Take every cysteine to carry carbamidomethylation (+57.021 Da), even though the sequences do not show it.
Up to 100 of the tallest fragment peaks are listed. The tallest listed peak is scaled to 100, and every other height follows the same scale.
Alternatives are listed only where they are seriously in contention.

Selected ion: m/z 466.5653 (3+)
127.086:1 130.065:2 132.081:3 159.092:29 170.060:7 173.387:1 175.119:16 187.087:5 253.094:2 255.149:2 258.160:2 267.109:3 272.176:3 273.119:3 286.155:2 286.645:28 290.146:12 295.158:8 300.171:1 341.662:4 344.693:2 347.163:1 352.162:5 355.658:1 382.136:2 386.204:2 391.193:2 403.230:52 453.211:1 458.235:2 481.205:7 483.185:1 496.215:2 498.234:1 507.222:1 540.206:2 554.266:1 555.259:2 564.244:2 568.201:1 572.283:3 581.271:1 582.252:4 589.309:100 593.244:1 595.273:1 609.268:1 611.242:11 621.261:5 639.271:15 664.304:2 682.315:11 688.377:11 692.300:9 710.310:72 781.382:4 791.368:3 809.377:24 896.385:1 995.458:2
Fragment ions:
y4 589.31
b7 710.31
y3 403.23
Imm-W 159.09
y4-NH3^2 286.65
b8 809.38
y1 175.12
b6 639.27
y2 290.15
a7 682.32
y5 688.38
b7-H2O 692.30
y4^2 295.16
b4 481.21
b6-H2O 621.26
b3 352.16
a8 781.38
b5 582.25
b8-H2O 791.37
y2-NH3 273.12
internal WL-CO 272.18
internal HE 267.11
y4-NH3 572.28
internal DHE 382.14
y4-H2O^2 286.16
b5-H2O 564.24
y3-NH3 386.20
y5^2 344.69
internal DH 253.09
b9 995.46
b7^2 355.66
a4 453.21
b9^2 498.23
internal WL 300.17
internal DHET 483.19
First choice: VDHETGAVWLDR
Conf.: 0.99
Chemical formula: C61H92N18O20
Explained intensity: 88%
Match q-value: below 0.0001
Order not shown by the fragments: V1-H3

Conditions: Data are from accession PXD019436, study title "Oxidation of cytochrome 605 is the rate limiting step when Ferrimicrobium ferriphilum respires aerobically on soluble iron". Taxonomy: Ferrimicrobium acidiphilum DSM 19497. Cells lysed in 1% SDS with sonication, reduced with TCEP, alkylated with iodoacetamide, chloroform-methanol precipitated, trypsin digested, SepPak cleaned, basic reverse phase fractionated into 12 fractions; nano C18 LC on Orbitrap Fusion, DDA HCD. The sample: run type: fraction series; strain: DSM 19497; material: cells; fraction: basic reverse phase fraction 06. Protease for the digest: trypsin. Instrument = Orbitrap Fusion; fragmentation = HCD.